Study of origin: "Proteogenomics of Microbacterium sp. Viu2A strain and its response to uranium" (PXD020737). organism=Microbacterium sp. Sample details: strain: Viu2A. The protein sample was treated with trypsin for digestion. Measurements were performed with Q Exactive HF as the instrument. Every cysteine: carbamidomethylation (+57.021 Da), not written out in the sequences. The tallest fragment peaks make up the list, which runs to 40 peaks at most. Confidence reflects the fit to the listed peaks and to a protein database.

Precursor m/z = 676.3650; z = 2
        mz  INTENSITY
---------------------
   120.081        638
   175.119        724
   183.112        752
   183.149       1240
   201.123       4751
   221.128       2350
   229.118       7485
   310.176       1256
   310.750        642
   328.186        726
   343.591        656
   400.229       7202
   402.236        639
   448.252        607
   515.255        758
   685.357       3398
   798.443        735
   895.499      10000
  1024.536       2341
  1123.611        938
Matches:
1. EVVEPLGLDPQR | 99%
Chemical formula: C59H98N16O20
Mass error: +0.8 ppm
Bonds covered: 8 of 11
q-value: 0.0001
Protein match: Glucosamine-6-phosphate deaminase (nagB, A0ACD4B915)
Protein positions: 86-97
Observed mass: 1350.715 Da
Residues whose order the peaks leave open: E1-V2, G7-L8, P10-Q11
Peak annotations: y8 = 895.499 | b2 = 229.118 | y3 = 400.229 | a2 = 201.123 | y6 = 685.357 | y9 = 1024.536 | b3-H2O = 310.176 | y10 = 1123.611 | y4 = 515.255 | y7 = 798.443 | b3 = 328.186 | y1 = 175.119 | y8++ = 448.252